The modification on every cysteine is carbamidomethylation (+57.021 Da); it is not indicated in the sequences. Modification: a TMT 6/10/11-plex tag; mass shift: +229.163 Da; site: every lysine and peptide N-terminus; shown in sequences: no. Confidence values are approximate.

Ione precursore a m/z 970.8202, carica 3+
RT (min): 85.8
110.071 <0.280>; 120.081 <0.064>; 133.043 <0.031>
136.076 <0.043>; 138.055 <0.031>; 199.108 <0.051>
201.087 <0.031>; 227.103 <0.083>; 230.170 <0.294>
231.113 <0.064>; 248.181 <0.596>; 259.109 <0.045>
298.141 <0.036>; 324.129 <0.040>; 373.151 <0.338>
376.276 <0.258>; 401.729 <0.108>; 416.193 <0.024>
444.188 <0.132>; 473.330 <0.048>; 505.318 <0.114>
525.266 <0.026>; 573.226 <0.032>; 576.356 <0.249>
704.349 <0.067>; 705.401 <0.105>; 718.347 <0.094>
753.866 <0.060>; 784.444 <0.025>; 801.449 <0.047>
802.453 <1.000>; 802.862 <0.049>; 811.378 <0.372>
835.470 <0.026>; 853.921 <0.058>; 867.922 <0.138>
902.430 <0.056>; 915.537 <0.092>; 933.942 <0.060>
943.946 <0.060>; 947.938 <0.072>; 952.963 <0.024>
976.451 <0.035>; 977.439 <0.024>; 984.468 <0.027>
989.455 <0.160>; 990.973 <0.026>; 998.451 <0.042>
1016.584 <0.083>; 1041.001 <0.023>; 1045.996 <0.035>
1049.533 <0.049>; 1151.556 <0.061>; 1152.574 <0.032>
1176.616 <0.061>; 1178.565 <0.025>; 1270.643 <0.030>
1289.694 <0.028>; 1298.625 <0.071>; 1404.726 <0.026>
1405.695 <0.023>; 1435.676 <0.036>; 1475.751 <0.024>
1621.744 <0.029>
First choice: E(-h2o)FNAETFTFHADLCTLPEAEK
How sure: 0.30
Competing matches: EFNAE(-h2o)TFTFHADLCTLPEAEK 0.30; EFNAETFT(-h2o)FHADLCTLPEAEK 0.10; EFNAET(-h2o)FTFHADLCTLPEAEK 0.10
Positional isomers that this scan does not fully resolve.
Source protein: Albumin (ALB, P49822)
Residues: 525-545
Marked peaks, assuming the first:
- 376.276: y1 +K
- 505.318: y2 +E
- 576.356: y3 +A
- 705.401: y4 +E
- 802.453: y5 +P
- 401.729: y5++
- 915.537: y6 +L
- 1016.584: y7 +T
- 1176.616: y8 +C
- 1289.694: y9 +L
- 1404.726: y10 +D
- 1475.751: y11 +A
- 1151.556: b8
- 1298.625: b9 +F
- 1435.676: b10 +H
- 718.347: b10++
- 753.866: b11++ +A
- 1621.744: b12 +D
- 811.378: b12++
- 867.922: b13++ +L
- 947.938: b14++ +C
- 998.451: b15++ +T
- 784.444: y5-H2O
- 802.862: b12-NH3++
- 989.455: b15-H2O++
- 1045.996: b16-H2O++
- 199.108: internal PE-CO
- 201.087: internal AE
- 227.103: internal PE
- 298.141: internal PEA
- 324.129: internal HAD
- 110.071: immonium H
- 120.081: immonium F
- 133.043: immonium C(cam)
- 230.170: cleaved tag

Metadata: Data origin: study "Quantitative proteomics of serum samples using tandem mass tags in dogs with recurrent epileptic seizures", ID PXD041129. This one is from Canis lupus. Digested with trypsin. These spectra were measured on Q Exactive.